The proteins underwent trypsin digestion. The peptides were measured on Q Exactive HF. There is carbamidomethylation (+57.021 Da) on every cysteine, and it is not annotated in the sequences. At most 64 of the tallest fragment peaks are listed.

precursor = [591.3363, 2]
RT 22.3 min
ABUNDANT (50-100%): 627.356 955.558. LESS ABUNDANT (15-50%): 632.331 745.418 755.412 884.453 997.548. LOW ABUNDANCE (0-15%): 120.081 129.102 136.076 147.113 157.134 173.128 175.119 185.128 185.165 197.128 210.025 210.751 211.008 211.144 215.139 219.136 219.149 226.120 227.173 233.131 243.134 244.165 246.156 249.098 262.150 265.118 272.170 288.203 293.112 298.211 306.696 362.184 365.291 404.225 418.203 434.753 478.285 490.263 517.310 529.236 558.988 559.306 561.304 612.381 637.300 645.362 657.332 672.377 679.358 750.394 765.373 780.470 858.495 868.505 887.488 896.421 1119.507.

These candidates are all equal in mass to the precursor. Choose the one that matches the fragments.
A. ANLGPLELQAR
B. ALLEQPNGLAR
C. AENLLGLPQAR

Choice B (ALLEQPNGLAR). b and y ions with a match: 2 for A, 8 for B and 2 for C.

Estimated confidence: 0.99
Peak annotations: a2 (157.134), y1 (175.119), b2 (185.128), y2 (246.156), b3 (298.211), y9-H2O(2+) (490.263), y6 (627.356), y7 (755.412), y8 (884.453), y9 (997.548)
Apparently also in the isolation window: YEELQITAGR, charge 2, m/z 590.30; its peaks: b2 (293.112), y4 (404.225), y5 (517.310), y6 (645.362), y8 (887.488)